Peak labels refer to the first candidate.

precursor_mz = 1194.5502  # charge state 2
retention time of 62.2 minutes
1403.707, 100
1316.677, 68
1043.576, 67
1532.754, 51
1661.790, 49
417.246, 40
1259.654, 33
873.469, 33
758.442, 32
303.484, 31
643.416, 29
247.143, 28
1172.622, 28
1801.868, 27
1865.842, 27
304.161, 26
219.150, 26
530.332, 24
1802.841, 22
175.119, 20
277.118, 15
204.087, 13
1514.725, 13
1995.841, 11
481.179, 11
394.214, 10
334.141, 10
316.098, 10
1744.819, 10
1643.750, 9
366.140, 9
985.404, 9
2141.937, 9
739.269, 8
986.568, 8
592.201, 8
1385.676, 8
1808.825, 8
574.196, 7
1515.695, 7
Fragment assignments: 175.119 [y1], 219.150 [a2], 247.143 [b2], 277.118 [int. FE], 304.161 [y2], 334.141 [int. FEG], 394.214 [b3], 417.246 [y3], 481.179 [int. FEGM(ox)], 530.332 [y4], 643.416 [y5], 758.442 [y6], 873.469 [y7], 985.404 [b8], 986.568 [y8], 1043.576 [y9], 1172.622 [y10], 1259.654 [y11], 1316.677 [y12], 1385.676 [y13-H2O], 1403.707 [y13], 1514.725 [y14-H2O], 1532.754 [y14], 1661.790 [y15], 1744.819 [y16-CH4SO], 1808.825 [y16], 1865.842 [y17], 2141.937 [y19]
Rank 1: FVFEGM(ox)EESGSEGLDDLLLER
Match probability: 0.99
Alternative assignments: none
Molecular formula: C103H158N24O39S | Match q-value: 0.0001 | Protein: Carnosine dipeptidase 2, isoform A (Cndp2, Q8MT58) | Species: Drosophila melanogaster | Neutral mass: 2387.086 Da | Order not fixed by the main ion series: F1-V2

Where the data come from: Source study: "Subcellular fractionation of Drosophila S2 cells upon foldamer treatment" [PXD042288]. Sample source (organism): Drosophila melanogaster. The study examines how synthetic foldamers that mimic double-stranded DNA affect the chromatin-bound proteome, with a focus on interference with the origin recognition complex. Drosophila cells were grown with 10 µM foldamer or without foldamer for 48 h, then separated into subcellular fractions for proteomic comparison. Recorded for this sample: material: cultured cells; medium: Schneider's Drosophila medium; time: 48 h. Digest: trypsin. Spectra were recorded on Q Exactive HF using HCD fragmentation.